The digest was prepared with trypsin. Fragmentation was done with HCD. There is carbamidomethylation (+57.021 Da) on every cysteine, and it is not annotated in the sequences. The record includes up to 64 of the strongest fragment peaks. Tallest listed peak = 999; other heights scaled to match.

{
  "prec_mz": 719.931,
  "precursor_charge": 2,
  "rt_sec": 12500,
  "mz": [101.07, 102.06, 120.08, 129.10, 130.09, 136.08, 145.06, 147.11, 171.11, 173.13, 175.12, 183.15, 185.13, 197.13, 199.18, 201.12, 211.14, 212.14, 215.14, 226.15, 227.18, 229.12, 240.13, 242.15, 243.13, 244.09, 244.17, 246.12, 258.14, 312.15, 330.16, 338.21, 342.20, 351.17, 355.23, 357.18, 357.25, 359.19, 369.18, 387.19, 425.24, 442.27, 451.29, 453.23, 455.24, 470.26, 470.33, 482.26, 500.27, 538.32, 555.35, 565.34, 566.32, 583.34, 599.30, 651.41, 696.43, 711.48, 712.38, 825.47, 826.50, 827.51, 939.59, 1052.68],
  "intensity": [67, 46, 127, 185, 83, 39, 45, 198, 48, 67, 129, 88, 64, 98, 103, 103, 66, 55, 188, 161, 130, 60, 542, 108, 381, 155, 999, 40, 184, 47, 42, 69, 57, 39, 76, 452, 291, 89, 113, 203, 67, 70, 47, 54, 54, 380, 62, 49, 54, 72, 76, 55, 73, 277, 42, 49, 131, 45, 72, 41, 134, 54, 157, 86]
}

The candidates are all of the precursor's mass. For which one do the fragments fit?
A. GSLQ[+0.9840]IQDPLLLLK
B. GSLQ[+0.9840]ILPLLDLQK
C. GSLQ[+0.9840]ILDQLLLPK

GSLQ[+0.9840]ILDQLLLPK (C).

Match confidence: almost certain, 99%
Ion assignments:
y2	244.17
b3-H2O	240.13
LDQ internal	357.18
ILDQ internal	470.26
y3	357.25
b4	387.19
y1	147.11
y1-H2O	129.10
b3	258.14
y2-H2O	226.15
y8	939.59
y7	826.50
b4-H2O	369.18
a4	359.19
y9	1052.68
y1-NH3	130.09
QLL internal	355.23
Q immonium	101.07
y4	470.33
ILD internal	342.20
b5	500.27
b5-H2O	482.26
SLQ[+0.9840]-H2O internal	312.15
b2	145.06
y6	711.48
SLQ[+0.9840] internal	330.16